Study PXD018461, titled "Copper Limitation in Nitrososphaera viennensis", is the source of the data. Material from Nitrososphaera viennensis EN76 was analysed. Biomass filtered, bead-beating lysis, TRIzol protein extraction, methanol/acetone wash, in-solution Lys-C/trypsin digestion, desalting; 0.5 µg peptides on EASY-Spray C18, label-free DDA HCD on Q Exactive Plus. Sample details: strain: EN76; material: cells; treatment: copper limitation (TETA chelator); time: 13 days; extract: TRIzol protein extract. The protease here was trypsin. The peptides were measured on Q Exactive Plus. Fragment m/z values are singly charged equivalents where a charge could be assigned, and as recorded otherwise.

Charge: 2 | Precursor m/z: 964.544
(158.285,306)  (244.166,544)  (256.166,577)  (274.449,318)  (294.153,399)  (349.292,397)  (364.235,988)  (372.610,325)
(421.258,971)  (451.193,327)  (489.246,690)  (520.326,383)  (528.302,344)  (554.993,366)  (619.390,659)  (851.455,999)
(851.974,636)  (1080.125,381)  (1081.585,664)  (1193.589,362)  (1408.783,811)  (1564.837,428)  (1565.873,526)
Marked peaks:
y2: 244.166
y5: 489.246
y10: 1081.585
y13: 1408.783
y15: 1564.837
y16 2+: 851.455
b3: 364.235
b4: 421.258
b5: 520.326
b6: 619.390
int(GVV): 256.166
Best hit: LIHGVVLDKEVVHGGMPK
Probability: 90%
Formula: C87H146N24O23S
Theoretical neutral mass: 1927.0713 Da
Explained intensity: 62%
Backbone bonds with an ion: 8 of 17
Protein match: Archaeal thermosome (ths4, A0A060HLU1)
Residues: 215-232
Organism: Nitrososphaera viennensis
Precursor neutral mass: 1927.073 Da